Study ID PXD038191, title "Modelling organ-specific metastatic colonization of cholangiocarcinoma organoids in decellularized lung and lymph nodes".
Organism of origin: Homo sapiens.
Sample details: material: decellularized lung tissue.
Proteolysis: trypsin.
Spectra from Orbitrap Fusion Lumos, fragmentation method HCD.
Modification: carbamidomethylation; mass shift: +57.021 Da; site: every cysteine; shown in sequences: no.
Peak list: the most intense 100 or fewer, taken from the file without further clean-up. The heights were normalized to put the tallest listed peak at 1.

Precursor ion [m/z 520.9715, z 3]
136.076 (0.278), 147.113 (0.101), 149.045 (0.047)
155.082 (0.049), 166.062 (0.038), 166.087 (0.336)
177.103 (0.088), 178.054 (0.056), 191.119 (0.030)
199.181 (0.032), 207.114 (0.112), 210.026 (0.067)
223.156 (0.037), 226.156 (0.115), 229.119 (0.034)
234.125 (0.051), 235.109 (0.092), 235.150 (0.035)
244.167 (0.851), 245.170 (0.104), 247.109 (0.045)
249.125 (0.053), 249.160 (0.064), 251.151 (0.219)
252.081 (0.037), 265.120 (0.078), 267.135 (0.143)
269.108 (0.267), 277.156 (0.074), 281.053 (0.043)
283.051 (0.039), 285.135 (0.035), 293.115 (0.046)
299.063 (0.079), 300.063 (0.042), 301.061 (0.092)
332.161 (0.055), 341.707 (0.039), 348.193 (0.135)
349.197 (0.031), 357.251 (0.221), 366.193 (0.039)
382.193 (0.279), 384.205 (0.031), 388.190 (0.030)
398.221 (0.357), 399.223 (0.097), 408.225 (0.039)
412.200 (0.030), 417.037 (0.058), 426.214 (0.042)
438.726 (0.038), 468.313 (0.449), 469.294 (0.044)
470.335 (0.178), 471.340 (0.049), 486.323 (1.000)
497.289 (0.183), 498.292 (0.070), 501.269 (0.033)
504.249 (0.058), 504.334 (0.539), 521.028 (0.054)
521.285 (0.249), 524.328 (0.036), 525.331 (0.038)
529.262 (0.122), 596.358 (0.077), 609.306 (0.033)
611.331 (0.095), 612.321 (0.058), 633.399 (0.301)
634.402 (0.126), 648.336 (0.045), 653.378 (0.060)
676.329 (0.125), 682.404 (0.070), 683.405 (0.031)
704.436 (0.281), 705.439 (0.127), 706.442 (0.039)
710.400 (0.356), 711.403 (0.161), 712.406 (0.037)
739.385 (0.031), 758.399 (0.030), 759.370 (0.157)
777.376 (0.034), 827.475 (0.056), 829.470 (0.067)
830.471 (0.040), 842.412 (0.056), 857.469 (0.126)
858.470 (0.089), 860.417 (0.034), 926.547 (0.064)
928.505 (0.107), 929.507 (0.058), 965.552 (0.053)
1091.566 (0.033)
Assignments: 136.076 = immonium Y | 147.113 = y1 | 223.156 = a2 | 226.156 = y2-H2O | 244.167 = y2 | 245.170 = y2 isotope | 251.151 = b2 | 348.193 = int(AYL) | 349.197 = int(AYL) isotope | 357.251 = y3 | 384.205 = int(HFV) | 398.221 = b3 | 399.223 = b3 isotope | 469.294 = a4 | 470.335 = y4 | 471.340 = y4 isotope | 497.289 = b4 | 498.292 = b4 isotope | 596.358 = b5 | 633.399 = y5 | 634.402 = y5 isotope | 653.378 = b6 | 682.404 = a7 | 683.405 = a7 isotope | 704.436 = y6 | 705.439 = y6 isotope | 706.442 = y6 2nd isotope | 710.400 = b7 | 711.403 = b7 isotope | 712.406 = b7 2nd isotope | 829.470 = a8 | 830.471 = a8 isotope | 857.469 = b8 | 858.470 = b8 isotope | 928.505 = b9 | 929.507 = b9 isotope | 965.552 = y9 | 1091.566 = b10
Assignment: LHFVVGGFAYLLPK (0.99)
Mods: none; Elemental formula: C79H117N17O16; Backbone bonds with an ion: 12 of 13; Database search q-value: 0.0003; Organism: Homo sapiens; Measured neutral mass: 1559.893 Da